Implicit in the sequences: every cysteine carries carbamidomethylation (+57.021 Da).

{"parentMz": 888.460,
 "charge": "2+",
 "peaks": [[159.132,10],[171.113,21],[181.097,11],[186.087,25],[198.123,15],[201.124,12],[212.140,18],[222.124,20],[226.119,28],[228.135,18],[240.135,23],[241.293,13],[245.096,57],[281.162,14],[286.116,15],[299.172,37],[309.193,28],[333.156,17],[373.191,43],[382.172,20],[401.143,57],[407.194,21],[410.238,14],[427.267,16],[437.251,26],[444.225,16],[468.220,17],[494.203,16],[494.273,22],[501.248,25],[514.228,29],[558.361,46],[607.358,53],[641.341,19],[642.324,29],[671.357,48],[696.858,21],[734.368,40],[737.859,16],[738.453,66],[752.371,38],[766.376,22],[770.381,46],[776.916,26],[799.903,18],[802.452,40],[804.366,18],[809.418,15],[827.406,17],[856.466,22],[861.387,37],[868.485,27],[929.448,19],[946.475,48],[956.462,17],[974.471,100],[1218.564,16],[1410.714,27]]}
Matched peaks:
558.361 y5
802.452 y7
171.113 b2
228.135 b3
514.228 b6
642.324 b7
770.381 b8
827.406 b9
974.471 b10
1218.564 b12
737.859 b14 2+
766.376 b15 2+
738.453 y7-CH4SO
382.172 b5-NH3
752.371 b8-H2O
956.462 b10-H2O
1410.714 b14-CH4SO
946.475 a10
856.466 precursor-CH4SO 2+
286.116 internal GGGN
299.172 internal QGI
333.156 internal QGF
373.191 internal PM[Oxidation]K
427.267 internal KQGI
501.248 internal PM[Oxidation]KQ
671.357 internal PM[Oxidation]KQGI
Suggested sequence: IGGGNDKQGFPM[Oxidation]KQGIL [99%]
Modified residues: oxidation on M12
Backbone bonds with an ion: 10 of 16
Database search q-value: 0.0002
From protein: Small ribosomal subunit protein eS6 (rps-6, Q9NEN6)
Organism: Caenorhabditis elegans
Measured neutral mass: 1774.905 Da
Order taken from the database: I1-G2, G4-D6, P11-M12, K13-Q14

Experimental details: Organism of origin: Caenorhabditis elegans. Recorded for this sample: strain: syp-4::ha(ie29); gfp::cosa-1(meIs8); genotype: HA-tagged SYP-4, GFP-tagged COSA-1; material: meiotic nuclei from germline; time: young adult (48 hours after L1); medium: peptone-enriched nematode growth medium with E. coli OP50; treatment: bait: anti-HA antibody (SYP-4::HA); extract: anti-HA immunoprecipitation, in-gel digestion. Enzyme: chymotrypsin.